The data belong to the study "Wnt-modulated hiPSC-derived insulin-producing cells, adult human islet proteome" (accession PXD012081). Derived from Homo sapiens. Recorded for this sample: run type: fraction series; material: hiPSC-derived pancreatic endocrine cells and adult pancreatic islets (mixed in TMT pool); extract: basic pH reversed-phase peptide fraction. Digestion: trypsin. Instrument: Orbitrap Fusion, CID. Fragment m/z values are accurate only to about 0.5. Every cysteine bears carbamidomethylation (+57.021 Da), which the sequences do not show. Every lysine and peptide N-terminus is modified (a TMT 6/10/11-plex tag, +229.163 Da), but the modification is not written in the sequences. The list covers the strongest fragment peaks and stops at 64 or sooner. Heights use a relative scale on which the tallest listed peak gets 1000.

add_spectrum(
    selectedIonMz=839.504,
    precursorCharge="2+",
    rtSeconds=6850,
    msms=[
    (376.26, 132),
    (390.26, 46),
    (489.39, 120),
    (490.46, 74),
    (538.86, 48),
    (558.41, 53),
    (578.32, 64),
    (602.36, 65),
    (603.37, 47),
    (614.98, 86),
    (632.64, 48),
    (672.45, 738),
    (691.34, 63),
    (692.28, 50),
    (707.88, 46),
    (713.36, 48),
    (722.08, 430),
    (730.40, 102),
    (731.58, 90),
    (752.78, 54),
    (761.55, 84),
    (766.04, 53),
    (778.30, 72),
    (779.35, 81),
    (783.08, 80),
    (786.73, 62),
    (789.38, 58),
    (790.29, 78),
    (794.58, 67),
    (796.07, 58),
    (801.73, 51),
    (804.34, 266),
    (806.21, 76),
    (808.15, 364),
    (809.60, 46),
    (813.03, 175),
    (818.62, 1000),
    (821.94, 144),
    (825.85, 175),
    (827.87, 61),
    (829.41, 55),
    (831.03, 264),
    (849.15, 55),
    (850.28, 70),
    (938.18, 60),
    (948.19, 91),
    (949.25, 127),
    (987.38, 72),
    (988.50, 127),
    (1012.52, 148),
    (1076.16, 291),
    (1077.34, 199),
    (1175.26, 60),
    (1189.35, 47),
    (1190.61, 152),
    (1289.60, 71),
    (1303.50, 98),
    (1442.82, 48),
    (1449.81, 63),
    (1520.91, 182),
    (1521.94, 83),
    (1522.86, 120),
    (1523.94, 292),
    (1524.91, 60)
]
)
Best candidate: CTSLSAVQIIK (0.99)
Mods: only the fixed ones; Chemical formula: C68[13C]8H134N16[15N]2O21S; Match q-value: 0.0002; From protein: Unconventional myosin-Vc (MYO5C, Q9NQX4); Neutral mass: 1676.993 Da; Residues whose order the peaks leave open: T2-S3
Peak identities: 376.26 -> y1 | 489.39 -> y2 | 602.36 -> y3 | 730.40 -> y4 | 829.41 -> y5 | 390.26 -> b1 | 578.32 -> b3 | 691.34 -> b4 | 778.30 -> b5 | 849.15 -> b6 | 948.19 -> b7 | 713.36 -> y4-NH3